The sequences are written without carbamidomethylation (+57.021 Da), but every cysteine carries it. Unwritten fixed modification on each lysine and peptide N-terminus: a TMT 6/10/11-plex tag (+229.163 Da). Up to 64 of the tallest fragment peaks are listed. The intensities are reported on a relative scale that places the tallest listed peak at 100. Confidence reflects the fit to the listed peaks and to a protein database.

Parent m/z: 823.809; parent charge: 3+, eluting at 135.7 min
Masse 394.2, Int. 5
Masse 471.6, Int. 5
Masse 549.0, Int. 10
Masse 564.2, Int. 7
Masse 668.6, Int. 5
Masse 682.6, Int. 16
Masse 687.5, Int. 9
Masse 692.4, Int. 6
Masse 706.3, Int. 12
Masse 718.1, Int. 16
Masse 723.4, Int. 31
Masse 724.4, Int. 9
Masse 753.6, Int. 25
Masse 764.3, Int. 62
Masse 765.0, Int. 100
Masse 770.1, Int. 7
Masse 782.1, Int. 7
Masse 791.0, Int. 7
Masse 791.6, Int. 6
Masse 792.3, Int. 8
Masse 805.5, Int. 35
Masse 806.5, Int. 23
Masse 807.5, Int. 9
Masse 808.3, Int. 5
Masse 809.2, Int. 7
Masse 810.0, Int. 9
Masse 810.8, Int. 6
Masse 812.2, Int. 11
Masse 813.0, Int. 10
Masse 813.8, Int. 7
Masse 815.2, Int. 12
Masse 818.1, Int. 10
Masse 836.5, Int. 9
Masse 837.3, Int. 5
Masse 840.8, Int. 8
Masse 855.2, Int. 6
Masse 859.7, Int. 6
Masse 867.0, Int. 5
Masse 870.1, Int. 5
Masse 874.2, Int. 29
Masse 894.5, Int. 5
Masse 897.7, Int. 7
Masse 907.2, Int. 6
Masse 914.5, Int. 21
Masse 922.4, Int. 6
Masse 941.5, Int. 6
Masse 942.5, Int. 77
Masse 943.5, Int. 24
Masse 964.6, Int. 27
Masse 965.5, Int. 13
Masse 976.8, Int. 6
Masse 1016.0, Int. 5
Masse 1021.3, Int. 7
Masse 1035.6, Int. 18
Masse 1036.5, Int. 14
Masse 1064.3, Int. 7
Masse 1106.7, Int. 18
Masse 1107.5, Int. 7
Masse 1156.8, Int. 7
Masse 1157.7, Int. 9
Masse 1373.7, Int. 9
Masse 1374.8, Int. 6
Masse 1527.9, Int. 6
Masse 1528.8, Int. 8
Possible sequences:
1. ITYVVHPGPGLAAGALPLSGPPR [99%]
Chemical formula: C112[13C]4H186N29[15N]O29
Explained intensity: 62%
Organism: Homo sapiens
Order not fixed by the main ion series: T2-V5, P7-G8, P9-L11, P17-R23
Annotated peaks:
* 549.0 = b8^2
* 682.6 = b11^2
* 687.5 = y15^2
* 706.3 = b4 or y7-NH3
* 718.1 = b12^2
* 723.4 = y7
* 724.4 = y7+i
* 753.6 = b13^2
* 764.3 = y17^2
* 782.1 = b14^2
* 805.5 = b5
* 806.5 = b5+i
* 836.5 = y8
* 837.3 = y8+i
* 874.2 = b16^2
* 914.5 = a6
* 942.5 = b6
* 943.5 = b6+i
* 964.6 = y10
* 965.5 = y10+i
* 1035.6 = y11
* 1036.5 = y11+i
* 1064.3 = y22^2
* 1106.7 = y12
* 1107.5 = y12+i
* 1373.7 = y15
* 1374.8 = y15+i
* 1527.9 = y17

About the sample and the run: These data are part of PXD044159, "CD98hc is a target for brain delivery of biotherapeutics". Taxon: Homo sapiens. Proteins were digested with trypsin. The mass spectrometer used was Orbitrap Fusion, with CID as the fragmentation method. Low-resolution MS/MS; allow 0.5 m/z on fragment masses.